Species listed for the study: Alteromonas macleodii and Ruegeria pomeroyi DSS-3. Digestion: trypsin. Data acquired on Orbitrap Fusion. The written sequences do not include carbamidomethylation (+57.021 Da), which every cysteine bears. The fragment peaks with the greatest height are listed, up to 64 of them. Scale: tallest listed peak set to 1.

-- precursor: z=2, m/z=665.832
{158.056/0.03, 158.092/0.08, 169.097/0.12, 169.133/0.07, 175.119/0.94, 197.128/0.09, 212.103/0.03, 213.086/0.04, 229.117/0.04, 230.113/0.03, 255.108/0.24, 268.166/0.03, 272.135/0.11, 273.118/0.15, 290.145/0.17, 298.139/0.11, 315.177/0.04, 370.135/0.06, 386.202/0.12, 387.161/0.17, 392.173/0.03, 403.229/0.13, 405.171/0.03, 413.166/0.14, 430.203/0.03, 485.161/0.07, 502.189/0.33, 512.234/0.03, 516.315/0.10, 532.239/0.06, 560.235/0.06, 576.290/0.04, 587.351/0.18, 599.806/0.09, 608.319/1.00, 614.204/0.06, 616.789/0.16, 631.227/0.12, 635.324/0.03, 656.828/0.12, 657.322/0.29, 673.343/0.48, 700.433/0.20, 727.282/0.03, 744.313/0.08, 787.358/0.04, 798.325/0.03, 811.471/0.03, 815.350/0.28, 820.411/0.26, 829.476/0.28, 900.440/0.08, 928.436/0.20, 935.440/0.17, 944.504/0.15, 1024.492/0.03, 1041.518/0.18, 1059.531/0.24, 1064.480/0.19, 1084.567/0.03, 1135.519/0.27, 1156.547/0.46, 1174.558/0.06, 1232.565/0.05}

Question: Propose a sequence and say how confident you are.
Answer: DRDDELAILDR, probability 99%

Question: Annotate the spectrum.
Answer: 175.12 y1 | 290.15 y2 | 403.23 y3 | 516.32 y4 | 587.35 y5 | 700.43 y6 | 829.48 y7 | 944.50 y8 | 1059.53 y9 | 608.32 y10²⁺ | 272.14 b2 | 387.16 b3 | 502.19 b4 | 631.23 b5 | 744.31 b6 | 815.35 b7 | 928.44 b8 | 1041.52 b9 | 1156.55 b10 | 158.09 y1-NH3 | 273.12 y2-NH3 | 386.20 y3-NH3 | 811.47 y7-H2O | 599.81 y10-NH3²⁺ | 255.11 b2-NH3 | 370.14 b3-NH3 | 485.16 b4-NH3 | 614.20 b5-NH3 | 727.28 b6-NH3 | 798.33 b7-NH3 | 1024.49 b9-NH3 | 787.36 a7 | 900.44 a8 | 656.83 parent-H2O²⁺ | 657.32 parent-NH3²⁺ | 229.12 internal LD

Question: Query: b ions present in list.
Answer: b2, b3, b4, b5, b6, b7, b8, b9 and b10.

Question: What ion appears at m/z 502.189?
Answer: m/z: 502.189 | Ion: b4 | Description: the first 4 residues (DRDD), charge 1+

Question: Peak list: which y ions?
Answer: y1, y2, y3, y4, y5, y6, y7, y8, y9 and y10.

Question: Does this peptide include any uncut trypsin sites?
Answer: The missed-cleavage count is 1, with no cut after R2.